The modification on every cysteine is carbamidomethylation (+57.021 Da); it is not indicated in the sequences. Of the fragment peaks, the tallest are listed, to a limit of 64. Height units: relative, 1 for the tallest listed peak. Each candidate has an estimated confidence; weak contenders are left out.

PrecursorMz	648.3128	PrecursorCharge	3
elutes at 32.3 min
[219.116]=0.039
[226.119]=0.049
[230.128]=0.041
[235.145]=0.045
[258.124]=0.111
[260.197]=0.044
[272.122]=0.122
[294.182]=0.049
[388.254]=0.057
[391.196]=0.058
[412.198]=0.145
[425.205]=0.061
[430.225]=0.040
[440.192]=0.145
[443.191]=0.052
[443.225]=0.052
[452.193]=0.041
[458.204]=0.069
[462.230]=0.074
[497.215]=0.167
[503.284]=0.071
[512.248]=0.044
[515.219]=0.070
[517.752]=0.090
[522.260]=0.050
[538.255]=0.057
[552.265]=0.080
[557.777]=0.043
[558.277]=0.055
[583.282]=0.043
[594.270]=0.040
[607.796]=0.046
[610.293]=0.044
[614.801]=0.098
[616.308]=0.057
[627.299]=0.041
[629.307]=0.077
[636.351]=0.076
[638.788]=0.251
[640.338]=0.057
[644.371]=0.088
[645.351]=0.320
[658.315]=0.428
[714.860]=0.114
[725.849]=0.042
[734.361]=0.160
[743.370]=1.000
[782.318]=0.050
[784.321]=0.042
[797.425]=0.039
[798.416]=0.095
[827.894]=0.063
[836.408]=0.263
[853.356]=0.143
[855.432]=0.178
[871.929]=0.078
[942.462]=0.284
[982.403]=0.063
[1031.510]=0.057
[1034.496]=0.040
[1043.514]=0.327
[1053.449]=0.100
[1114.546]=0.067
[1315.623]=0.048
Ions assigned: 260.197 y2 +IK | 388.254 y3 +Q | 503.284 y4 +D | 640.338 y5 +H | 798.416 y7 +GT | 855.432 y8 +G | 942.462 y9 +S | 1043.514 y10 +T | 522.260 y10++ | 1114.546 y11 +A | 557.777 y11++ | 614.801 y12++ +N | 1315.623 y13 +S | 658.315 y13++ | 714.860 y14++ +I | 743.370 y15++ +G | 836.408 y16++ +W | 871.929 y17++ +A | 272.122 b3 +EAA | 458.204 b4 +W | 515.219 b5 +G | 391.196 y7-NH3++ | 734.361 y15-H2O++ | 827.894 y16-NH3++ | 440.192 b4-H2O | 497.215 b5-H2O | 610.293 b6-H2O | 230.128 internal AW-CO | 258.124 internal AW | 558.277 y11++ 13C
ID: EAAWGISNATSGGTHDQIK
Estimated confidence: 99%
Alternative assignments: none
Modified residues: none
Formula: C82H127N25O30
Monoisotopic mass: 1941.9181 Da
Precursor error: -0.8 ppm
Explained intensity: 64%
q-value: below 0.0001
Neutral mass: 1941.917 Da
Order taken from the database: E1-A2, G13-T14, I18-K19

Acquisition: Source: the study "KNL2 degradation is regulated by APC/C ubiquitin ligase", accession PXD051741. organism=Arabidopsis thaliana. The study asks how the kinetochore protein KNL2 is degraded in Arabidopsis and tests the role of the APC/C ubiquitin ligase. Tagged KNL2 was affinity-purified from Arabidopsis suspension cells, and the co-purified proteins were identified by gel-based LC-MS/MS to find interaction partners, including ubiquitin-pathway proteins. Sample conditions: extract: IgG bead affinity purification, in-gel tryptic digest. Digestion: trypsin. Instrument: maXis.